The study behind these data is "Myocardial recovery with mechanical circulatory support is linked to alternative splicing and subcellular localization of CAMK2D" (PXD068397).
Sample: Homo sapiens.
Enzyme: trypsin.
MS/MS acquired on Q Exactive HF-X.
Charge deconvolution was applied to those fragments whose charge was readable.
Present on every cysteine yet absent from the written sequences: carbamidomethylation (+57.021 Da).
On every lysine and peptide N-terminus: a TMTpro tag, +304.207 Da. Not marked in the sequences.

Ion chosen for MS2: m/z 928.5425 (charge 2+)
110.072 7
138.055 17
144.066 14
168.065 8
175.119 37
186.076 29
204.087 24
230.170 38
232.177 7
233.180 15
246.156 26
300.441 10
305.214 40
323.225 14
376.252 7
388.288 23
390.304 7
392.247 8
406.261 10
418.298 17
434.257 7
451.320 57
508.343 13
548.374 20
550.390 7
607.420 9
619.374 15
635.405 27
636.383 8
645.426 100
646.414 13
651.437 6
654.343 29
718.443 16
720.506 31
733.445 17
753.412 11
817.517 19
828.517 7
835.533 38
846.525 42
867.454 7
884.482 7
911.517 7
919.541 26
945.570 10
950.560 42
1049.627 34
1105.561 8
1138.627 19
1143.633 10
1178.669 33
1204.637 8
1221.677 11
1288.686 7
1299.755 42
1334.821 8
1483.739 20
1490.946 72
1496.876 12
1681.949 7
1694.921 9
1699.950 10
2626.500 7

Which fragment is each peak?
* 305.214 = whole tag
* 406.261 = b1+
* 451.320 = y1+
* 619.374 = b3+
* 635.405 = y3+
* 718.443 = b4+
* 817.517 = b5+
* 911.517 = y5+
* 919.541 = precursor-H2O++
* 945.570 = b6+
* 1221.677 = b8+

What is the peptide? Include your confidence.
{"TVNVVQFEPSK": "95%"}

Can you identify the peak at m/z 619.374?
Assignment for m/z 619.374: b3+, i.e. the first 3 residues (TVN), charge 1+.

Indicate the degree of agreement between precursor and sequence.
Using the theoretical m/z of 928.5423, one obtains an error of +0.2 ppm.